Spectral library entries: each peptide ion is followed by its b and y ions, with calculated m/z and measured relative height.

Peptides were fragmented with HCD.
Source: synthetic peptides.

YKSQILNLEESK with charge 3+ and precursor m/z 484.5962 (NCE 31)
719.357 ... 100.0 = y6, 620.340 ... 51.0 = b5, 492.230 ... 41.0 = y4, 605.314 ... 41.0 = y5
234.145 ... 30.0 = y2, 507.256 ... 28.0 = b4, 363.187 ... 20.0 = y3, 832.441 ... 20.0 = y7
292.166 ... 13.0 = b2, 147.113 ... 8.0 = y1, 733.424 ... 6.0 = b6, 847.467 ... 6.0 = b7
644.859 ... 4.0 = y11^2+, 303.161 ... 3.0 = y5^2+, 310.674 ... 3.0 = b5^2+, 379.198 ... 3.0 = b3
945.525 ... 3.0 = y8, 254.132 ... 2.0 = b4^2+, 424.237 ... 2.0 = b7^2+, 367.216 ... 1.0 = b6^2+

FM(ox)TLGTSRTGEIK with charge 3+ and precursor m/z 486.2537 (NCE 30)
581.825 ... 100.0 = y11^2+, 260.197 ... 45.0 = y2, 948.511 ... 44.0 = y9, 531.301 ... 37.0 = y10^2+
147.113 ... 36.0 = y1, 474.759 ... 35.0 = y9^2+, 655.343 ... 29.0 = y12^2+, 295.111 ... 25.0 = b2
396.159 ... 9.0 = b3, 1061.595 ... 8.0 = y10, 790.442 ... 6.0 = y7, 446.248 ... 5.0 = y8^2+
891.489 ... 5.0 = y8, 547.309 ... 2.0 = y5

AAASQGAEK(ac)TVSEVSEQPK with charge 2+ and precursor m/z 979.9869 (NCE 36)
244.166 ... 100.0 = y2, 1103.558 ... 63.0 = y10, 588.299 ... 60.0 = y5, 903.442 ... 60.0 = y8
143.081 ... 59.0 = b2, 214.119 ... 41.0 = b3, 1002.510 ... 36.0 = y9, 687.367 ... 26.0 = y6
1530.765 ... 24.0 = y14, 1273.663 ... 23.0 = y11, 816.410 ... 22.0 = y7, 301.151 ... 21.0 = b4
372.224 ... 17.0 = y3, 501.267 ... 12.0 = y4, 1473.743 ... 10.0 = y13, 1402.706 ... 9.0 = y12
147.113 ... 8.0 = y1, 429.209 ... 7.0 = b5

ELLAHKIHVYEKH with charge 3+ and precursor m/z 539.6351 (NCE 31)
156.077 ... 100.0 = y1, 687.886 ... 29.0 = y11^2+, 631.344 ... 27.0 = y10^2+, 243.134 ... 22.0 = b2
595.825 ... 20.0 = y9^2+, 731.414 ... 17.0 = b12^2+, 576.278 ... 13.0 = y4, 527.296 ... 10.0 = y8^2+
667.367 ... 9.0 = b11^2+, 675.346 ... 9.0 = y5, 284.172 ... 6.0 = y2, 356.218 ... 5.0 = b3
406.706 ... 5.0 = y6^2+, 812.405 ... 5.0 = y6, 925.489 ... 5.0 = y7, 207.111 ... 3.0 = y3^2+
413.214 ... 3.0 = y3, 471.780 ... 3.0 = b8^2+, 744.428 ... 3.0 = y12^2+, 1053.584 ... 3.0 = y8
521.314 ... 2.0 = b9^2+, 602.846 ... 2.0 = b10^2+, 564.314 ... 1.0 = b5, 805.493 ... 1.0 = b7

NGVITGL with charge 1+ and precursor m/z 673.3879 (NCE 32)
271.140 ... 100.0 = b3, 172.072 ... 19.0 = b2, 290.171 ... 10.0 = y3, 384.224 ... 8.0 = b4
403.255 ... 7.0 = y4, 189.123 ... 4.0 = y2, 485.272 ... 3.0 = b5, 132.102 ... 1.0 = y1

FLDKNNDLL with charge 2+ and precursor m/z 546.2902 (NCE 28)
847.394 ... 100.0 = b7, 424.201 ... 56.0 = b7^2+, 831.421 ... 49.0 = y7, 132.102 ... 24.0 = y1
261.160 ... 20.0 = b2, 960.479 ... 19.0 = b8, 944.505 ... 11.0 = y8, 245.186 ... 9.0 = y2
732.367 ... 6.0 = b6, 716.394 ... 5.0 = y6, 376.187 ... 4.0 = b3, 480.743 ... 3.0 = b8^2+
618.325 ... 3.0 = b5, 366.687 ... 2.0 = b6^2+, 504.282 ... 2.0 = b4

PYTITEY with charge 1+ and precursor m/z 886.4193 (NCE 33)
362.171 ... 100.0 = b3, 261.123 ... 52.0 = b2, 475.255 ... 7.0 = b4, 576.303 ... 7.0 = b5
412.171 ... 5.0 = y3, 705.345 ... 3.0 = b6, 182.081 ... 2.0 = y1